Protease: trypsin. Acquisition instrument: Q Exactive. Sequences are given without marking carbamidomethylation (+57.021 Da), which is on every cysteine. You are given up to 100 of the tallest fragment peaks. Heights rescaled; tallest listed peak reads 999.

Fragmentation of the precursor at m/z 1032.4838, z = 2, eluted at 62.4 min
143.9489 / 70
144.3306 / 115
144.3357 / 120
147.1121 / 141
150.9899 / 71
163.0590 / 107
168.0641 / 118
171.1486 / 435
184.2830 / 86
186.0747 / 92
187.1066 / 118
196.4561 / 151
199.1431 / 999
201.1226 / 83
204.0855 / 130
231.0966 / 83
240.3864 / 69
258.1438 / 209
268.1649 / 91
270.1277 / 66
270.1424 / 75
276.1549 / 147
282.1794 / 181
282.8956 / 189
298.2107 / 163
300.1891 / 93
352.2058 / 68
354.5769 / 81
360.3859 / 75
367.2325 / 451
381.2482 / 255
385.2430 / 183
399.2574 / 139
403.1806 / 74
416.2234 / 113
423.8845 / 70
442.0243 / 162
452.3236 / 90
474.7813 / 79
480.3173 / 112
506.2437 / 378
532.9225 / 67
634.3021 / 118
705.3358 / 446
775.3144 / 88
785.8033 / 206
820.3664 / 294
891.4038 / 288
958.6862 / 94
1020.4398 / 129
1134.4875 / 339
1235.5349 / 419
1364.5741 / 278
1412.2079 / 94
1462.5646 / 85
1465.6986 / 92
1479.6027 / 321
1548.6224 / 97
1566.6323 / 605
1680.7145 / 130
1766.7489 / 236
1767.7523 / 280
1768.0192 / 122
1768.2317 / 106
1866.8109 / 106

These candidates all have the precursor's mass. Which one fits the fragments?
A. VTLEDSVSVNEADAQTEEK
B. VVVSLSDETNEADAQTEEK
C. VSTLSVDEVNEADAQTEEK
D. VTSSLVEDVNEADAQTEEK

VVVSLSDETNEADAQTEEK, listed as B.

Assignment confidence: 99%
Matched peaks: 147.11 -> y(1), 171.15 -> a(2), 187.11 -> VS internal, 199.14 -> b(2), 201.12 -> SL internal, 231.10 -> ET internal, 258.14 -> y(2)-H2O, 276.15 -> y(2), 282.18 -> VSL-H2O internal, 298.21 -> b(3), 300.19 -> VSL internal, 367.23 -> b(4)-H2O, 385.24 -> b(4), 399.26 -> VVSL internal, 403.18 -> SLSD internal, 480.32 -> b(5)-H2O, 506.24 -> y(4), 634.30 -> y(5), 705.34 -> y(6), 775.31 -> y(14)-NH3++, 820.37 -> y(7), 891.40 -> y(8), 1020.44 -> y(9), 1134.49 -> y(10), 1235.53 -> y(11), 1364.57 -> y(12), 1462.56 -> y(13)-NH3, 1479.60 -> y(13), 1548.62 -> y(14)-H2O, 1566.63 -> y(14), 1766.75 -> y(16), 1767.75 -> y(16) isotope